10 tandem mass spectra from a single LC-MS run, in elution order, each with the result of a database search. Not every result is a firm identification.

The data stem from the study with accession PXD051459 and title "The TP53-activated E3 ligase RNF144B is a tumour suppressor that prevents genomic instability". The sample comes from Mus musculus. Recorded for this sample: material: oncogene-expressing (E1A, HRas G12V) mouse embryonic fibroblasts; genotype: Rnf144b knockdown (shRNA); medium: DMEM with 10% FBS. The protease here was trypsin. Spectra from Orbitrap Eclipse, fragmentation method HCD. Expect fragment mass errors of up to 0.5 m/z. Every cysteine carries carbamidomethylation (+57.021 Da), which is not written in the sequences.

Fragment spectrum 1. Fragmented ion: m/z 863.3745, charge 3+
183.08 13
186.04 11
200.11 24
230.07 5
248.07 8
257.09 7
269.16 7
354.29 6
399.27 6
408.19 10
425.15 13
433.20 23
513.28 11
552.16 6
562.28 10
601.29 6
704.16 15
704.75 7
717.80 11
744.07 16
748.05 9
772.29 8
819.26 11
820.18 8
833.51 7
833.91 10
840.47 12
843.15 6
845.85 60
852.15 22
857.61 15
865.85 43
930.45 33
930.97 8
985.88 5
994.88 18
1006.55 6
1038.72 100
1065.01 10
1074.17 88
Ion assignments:
ion	m/z
b2-NH3	183.08
b2	200.11
y2-H2O	230.07
y2	248.07
b3	257.09
b5-NH3	425.15
y4	433.20
b6	513.28
y5	562.28
b16 2+ or y15 2+	744.07
y8	819.26
y18 2+	865.85
y19 2+	930.45
y20-H2O 2+	985.88
y20 2+	994.88
y21 2+	1038.72
y22-H2O 2+	1065.01
y22 2+	1074.17
First choice: AQGGQASEEGADRN(deam)GGPGEDAAEGQTK, probability 0.98

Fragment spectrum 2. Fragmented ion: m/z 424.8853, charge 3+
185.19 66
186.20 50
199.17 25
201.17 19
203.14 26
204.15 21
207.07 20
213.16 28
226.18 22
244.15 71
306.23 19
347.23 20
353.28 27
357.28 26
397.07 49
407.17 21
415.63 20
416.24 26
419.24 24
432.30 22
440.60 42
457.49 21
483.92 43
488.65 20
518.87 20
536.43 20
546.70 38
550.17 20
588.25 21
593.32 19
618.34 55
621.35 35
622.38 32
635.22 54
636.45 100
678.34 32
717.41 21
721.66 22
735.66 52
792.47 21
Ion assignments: none
First choice: unknown

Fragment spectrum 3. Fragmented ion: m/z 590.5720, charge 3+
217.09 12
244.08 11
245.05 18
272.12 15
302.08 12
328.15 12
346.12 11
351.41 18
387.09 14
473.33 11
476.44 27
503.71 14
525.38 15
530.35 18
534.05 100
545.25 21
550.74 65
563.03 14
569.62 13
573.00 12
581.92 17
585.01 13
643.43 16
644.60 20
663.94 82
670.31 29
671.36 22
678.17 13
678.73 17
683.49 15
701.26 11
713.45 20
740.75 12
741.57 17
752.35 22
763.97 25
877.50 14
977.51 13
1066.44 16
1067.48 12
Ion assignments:
ion	m/z
b2-H2O	272.12
y5 2+	351.41
b3-H2O	387.09
y7 2+	476.44
y8 2+	534.05
y10 2+	683.49
y5	701.26
y11 2+	740.75
y8	1066.44
y8 iso1	1067.48
First choice: ECDWLN(deam)SYHQTCR, probability 0.70 or another sequence or form, probability 0.30

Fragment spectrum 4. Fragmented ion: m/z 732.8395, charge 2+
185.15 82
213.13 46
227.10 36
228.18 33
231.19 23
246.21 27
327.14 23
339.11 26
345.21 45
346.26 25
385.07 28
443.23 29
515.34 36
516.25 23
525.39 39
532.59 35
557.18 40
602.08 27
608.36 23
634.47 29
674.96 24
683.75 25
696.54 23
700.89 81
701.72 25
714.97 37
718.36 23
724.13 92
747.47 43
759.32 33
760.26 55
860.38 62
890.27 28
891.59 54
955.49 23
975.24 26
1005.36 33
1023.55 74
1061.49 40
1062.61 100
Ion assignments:
ion	m/z
b2-H2O	227.10
y2	246.21
y3-H2O	327.14
y3	345.21
b4-H2O	385.07
y5	515.34
b6-NH3	557.18
y7	759.32
y10	1061.49
First choice: EDGTGNMDEGLVVK isolated at M+1, probability 0.90

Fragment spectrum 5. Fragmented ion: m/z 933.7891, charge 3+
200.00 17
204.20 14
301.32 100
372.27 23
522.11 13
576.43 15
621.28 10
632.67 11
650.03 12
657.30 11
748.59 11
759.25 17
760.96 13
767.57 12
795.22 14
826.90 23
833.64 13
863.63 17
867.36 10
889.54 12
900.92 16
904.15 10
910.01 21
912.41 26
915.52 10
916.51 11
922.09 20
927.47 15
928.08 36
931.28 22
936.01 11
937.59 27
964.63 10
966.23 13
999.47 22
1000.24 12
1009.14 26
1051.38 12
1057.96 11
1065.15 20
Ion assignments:
ion	m/z
b2	200.00
y2	204.20
y3	301.32
y4	372.27
y26 3+	867.36
y18 2+	900.92
y27 3+	910.01
parent-H2O 3+	927.47
y10	937.59
b10	999.47
b21 2+	1065.15
First choice: AQASGSSHCIPTLSHPDDPGLNALAPGK isolated at M+1, probability 0.90

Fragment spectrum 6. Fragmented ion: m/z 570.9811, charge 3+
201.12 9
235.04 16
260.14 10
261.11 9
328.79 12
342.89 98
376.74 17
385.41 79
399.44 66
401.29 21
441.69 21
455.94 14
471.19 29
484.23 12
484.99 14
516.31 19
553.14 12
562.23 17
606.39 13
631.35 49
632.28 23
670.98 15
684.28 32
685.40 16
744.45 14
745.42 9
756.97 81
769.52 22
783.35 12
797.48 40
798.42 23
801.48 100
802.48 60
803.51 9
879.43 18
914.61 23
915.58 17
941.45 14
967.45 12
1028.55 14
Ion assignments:
ion	m/z
y3 2+	201.12
b5 2+	342.89
b6 2+ or b10 3+	399.44
y3	401.29
b7 2+	455.94
b8 2+	484.23
y4	516.31
y5	631.35
y5 iso1	632.28
b5	684.28
b5 iso1	685.40
y6	744.45
b6	797.48
b6 iso1	798.42
y7	801.48
y7 iso1	802.48
y8	914.61
y8 iso1	915.58
b8	967.45
First choice: FRHENIIGIN(deam)DIIR, probability 0.40 or another sequence or form, probability 0.60

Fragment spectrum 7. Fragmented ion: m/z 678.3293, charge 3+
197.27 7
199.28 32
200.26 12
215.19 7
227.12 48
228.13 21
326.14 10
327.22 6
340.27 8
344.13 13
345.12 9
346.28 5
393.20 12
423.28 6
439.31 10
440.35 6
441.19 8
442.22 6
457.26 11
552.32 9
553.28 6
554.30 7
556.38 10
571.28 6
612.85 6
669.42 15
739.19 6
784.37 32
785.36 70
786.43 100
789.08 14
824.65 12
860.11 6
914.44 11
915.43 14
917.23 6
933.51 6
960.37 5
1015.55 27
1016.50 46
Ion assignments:
ion	m/z
y10 3+	393.20
b5-H2O	439.31
b5	457.26
b6	556.38
y14 2+	789.08
y15 2+	824.65
y16 2+	860.11
y17 2+	917.23
y18 2+	960.37
First choice: ISNAAVSVN(deam)DHSALAQFCK, probability 0.60 or ISNAAVSVNDHSALAQ(deam)FCK, probability 0.10 or another sequence or form, probability 0.30

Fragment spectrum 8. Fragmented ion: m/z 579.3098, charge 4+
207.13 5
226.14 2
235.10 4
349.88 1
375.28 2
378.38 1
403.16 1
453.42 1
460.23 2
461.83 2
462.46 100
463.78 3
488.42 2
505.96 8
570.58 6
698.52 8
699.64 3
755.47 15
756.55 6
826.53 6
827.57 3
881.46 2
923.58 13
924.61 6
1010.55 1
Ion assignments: none
First choice: no reliable match

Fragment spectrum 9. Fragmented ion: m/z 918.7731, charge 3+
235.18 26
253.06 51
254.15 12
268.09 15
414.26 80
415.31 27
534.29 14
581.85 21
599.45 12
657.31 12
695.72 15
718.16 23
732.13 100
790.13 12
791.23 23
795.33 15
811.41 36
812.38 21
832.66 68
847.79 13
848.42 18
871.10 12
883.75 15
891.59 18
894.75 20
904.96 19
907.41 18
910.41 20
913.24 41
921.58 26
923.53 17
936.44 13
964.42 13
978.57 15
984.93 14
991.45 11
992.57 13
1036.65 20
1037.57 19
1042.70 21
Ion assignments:
ion	m/z
y4	414.26
y4 iso1	415.31
b8	811.41
b8 iso1	812.38
y23 3+ or b24 3+	832.66
b16 2+	847.79
y24 3+	871.10
y17 2+	894.75
b17 2+	921.58
First choice: GSDPSTHQ(deam)RPPSEMADFLSDAIPGLK, probability 0.30 or another sequence or form, probability 0.70

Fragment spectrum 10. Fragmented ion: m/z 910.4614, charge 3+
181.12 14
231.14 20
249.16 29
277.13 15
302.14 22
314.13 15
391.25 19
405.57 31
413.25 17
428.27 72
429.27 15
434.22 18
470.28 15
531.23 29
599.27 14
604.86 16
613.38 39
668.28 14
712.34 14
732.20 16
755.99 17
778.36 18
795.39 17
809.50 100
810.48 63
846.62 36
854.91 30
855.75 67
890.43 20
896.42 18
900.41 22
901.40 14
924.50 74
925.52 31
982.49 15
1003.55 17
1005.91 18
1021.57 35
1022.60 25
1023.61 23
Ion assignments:
ion	m/z
b2	231.14
y3-NH3	314.13
y8 2+	405.57
y4	428.27
y4 iso1	429.27
y6	613.38
y7	712.34
y15 2+	755.99
b7-NH3	778.36
b7	795.39
y8	809.50
y17 2+	854.91
b8-H2O	890.43
y9	924.50
y9 iso1	925.52
b9-H2O	1003.55
b9	1021.57
b9 iso1	1022.60
y10	1023.61
First choice: TEFTQGMILPTVN(deam)GESVDPVGQPALK, probability 0.90